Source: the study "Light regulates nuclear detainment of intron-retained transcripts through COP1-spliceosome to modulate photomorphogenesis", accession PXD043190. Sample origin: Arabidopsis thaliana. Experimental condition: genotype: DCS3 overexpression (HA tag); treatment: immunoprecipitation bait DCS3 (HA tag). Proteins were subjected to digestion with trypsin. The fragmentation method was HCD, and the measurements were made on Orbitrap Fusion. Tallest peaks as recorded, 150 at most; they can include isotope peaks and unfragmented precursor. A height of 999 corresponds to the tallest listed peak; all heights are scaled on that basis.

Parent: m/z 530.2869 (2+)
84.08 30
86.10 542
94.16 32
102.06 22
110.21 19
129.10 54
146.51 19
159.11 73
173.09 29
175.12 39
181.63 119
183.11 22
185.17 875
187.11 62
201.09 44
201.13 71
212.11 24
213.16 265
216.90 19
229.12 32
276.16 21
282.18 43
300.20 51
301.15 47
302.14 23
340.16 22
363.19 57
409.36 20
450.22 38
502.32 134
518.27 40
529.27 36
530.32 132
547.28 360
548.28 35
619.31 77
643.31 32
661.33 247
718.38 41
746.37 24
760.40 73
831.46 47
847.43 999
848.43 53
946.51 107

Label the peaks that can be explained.
84.08 → K-17 immonium
86.10 → L/I immonium
102.06 → E immonium
129.10 → y1-18
159.11 → int. VS-28
185.17 → a2
187.11 → int. VS
212.11 → int. NP
213.16 → b2
276.16 → y2
282.18 → b3-18
300.20 → b3
301.15 → int. SVN
363.19 → y3
450.22 → y4
547.28 → y5
643.31 → y6-18
661.33 → y6
760.40 → y7
847.43 → y8
848.43 → y8 isotope
946.51 → y9

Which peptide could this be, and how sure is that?
LVSVNPSSEK
Confidence in the match: very high, 99%
Competing matches: -

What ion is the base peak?
The ion observed at m/z 847.43 is y8. It represents the last 8 residues (SVNPSSEK), charge 1+.

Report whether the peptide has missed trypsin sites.
No, none.